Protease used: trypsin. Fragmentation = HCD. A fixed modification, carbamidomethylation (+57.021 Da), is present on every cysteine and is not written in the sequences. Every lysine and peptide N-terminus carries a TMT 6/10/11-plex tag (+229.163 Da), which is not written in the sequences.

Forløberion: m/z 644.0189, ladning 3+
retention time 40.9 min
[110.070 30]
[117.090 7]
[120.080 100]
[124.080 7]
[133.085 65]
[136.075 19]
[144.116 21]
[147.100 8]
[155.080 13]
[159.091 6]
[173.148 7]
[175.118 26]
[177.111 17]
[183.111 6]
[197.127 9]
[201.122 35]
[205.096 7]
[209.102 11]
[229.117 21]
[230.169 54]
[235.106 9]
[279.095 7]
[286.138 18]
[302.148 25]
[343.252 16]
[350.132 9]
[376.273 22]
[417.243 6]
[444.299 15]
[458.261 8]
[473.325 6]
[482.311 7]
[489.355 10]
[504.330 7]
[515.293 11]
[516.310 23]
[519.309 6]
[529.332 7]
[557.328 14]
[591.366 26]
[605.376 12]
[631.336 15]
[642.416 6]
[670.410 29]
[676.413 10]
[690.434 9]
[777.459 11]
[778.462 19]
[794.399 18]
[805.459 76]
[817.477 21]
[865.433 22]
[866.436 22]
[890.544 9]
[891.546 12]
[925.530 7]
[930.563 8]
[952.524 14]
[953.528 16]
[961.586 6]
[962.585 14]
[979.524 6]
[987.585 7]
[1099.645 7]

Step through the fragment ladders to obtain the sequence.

Charge 3+ and m/z 644.0189 put the neutral mass of the precursor at 1929.035 Da.

y ions read from the C-terminal end; the starting point is water plus a proton (19.018):
y1 175.118: +156.100 = R
y3 417.243: +242.125 = a gap that could be E + L/I
y4 516.310: +99.067 = V
y5 631.336: +115.026 = D
y6 794.399: +163.063 = Y
y7 865.433: +71.034 = A
Subtracting the last y ion from MH+: 1064.61 = residues not identified by this step

b ions in order from the N-terminus, measured from a proton (1.007):
b1 343.252: +342.245 = L/I with the terminal +229.16
b2 444.299: +101.047 = T
b3 591.366: +147.067 = F
b4 690.434: +99.068 = V
b5 805.459: +115.025 = D
b6 952.524: +147.065 = F

From b 952.524, y 865.433 and the neutral mass: 113.09 = L/I

From these steps alone: LTFVDFLAYDV<gap 242.125>R. L = Leu or Ile.

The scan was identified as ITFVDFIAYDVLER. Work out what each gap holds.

242.125 Da is LE, whose residues add up to 242.127.
The whole peptide comes to 1929.045 Da, against 1929.035 measured.

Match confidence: high, 99%
Fragment ions: 175.118: y1; 417.243: y3; 516.310: y4; 631.336: y5; 794.399: y6; 865.433: y7; 343.252: b1; 444.299: b2; 591.366: b3; 690.434: b4; 805.459: b5; 952.524: b6; 350.132: internal AYD; 120.080: imm. F; 136.075: imm. Y; 230.169: tag ion; 866.436: y7 M+1; 953.528: b6 M+1